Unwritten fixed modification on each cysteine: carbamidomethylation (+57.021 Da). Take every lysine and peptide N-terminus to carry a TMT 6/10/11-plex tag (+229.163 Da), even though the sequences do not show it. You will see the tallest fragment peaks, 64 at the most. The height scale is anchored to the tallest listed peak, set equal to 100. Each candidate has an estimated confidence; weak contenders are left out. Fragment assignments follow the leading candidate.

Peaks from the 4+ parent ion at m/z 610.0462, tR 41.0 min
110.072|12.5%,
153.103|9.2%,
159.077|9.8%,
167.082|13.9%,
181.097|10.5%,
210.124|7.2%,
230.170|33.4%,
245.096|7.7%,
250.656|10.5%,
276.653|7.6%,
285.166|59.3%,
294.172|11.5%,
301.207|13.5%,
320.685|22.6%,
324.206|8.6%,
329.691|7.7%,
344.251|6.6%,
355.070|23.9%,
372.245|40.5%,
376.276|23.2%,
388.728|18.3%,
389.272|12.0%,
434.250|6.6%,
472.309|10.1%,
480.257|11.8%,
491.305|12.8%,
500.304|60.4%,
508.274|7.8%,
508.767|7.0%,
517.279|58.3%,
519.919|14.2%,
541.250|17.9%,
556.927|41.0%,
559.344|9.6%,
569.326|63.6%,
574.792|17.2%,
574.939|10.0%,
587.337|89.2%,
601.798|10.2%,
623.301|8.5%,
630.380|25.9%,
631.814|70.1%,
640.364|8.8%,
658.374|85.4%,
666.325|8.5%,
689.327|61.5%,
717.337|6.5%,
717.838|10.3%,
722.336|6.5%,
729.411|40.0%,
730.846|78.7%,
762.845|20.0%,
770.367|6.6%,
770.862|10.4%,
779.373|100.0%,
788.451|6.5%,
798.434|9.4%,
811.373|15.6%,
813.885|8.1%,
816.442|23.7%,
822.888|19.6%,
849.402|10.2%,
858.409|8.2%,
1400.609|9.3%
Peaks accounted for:
m/z 376.276: y1
m/z 491.305: y2
m/z 324.206: y3++
m/z 388.728: y4++
m/z 517.279: y6++
m/z 574.792: y7++
m/z 631.814: y8++
m/z 689.327: y9++
m/z 762.845: y10++
m/z 811.373: y11++
m/z 541.250: y11+++
m/z 301.207: b1
m/z 372.245: b2
m/z 500.304: b3
m/z 587.337: b4
m/z 658.374: b5
m/z 729.411: b6
m/z 816.442: b7
m/z 630.380: y3-NH3
m/z 508.274: y6-H2O++
m/z 508.767: y6-NH3++
m/z 623.301: y8-NH3++
m/z 730.846: y10-CH4SO++
m/z 779.373: y11-CH4SO++
m/z 569.326: b4-H2O
m/z 640.364: b5-H2O
m/z 798.434: b7-H2O
m/z 344.251: a2
m/z 472.309: a3
m/z 559.344: a4
m/z 788.451: a7
m/z 159.077: int SA
m/z 245.096: int PM[Oxidation]
m/z 230.170: tag ion
Candidate: AAQSAASPM[Oxidation]DNDQEERDK [high]
Formula: C92[13C]8H163N27[15N]2O39S
Error: -1.5 ppm
Share of listed intensity explained: 72%
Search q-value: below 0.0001
Source protein: Caseinolytic protease chaperone subunit, isoform C (ClpX, A0A0B4LID7)
Species: Drosophila melanogaster
Neutral mass: 2436.156 Da
Stretches of unproven order: Q13-E14

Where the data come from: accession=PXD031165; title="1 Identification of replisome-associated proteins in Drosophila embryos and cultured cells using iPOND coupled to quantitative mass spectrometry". Species of origin: Drosophila melanogaster. Experimental condition: extract: iPOND streptavidin pull-down of EdU-labelled nascent chromatin; multiplexed conditions: EdU pulse and thymidine chase replicates. Digestion of the proteins employed trypsin. Precursor fragmentation: HCD.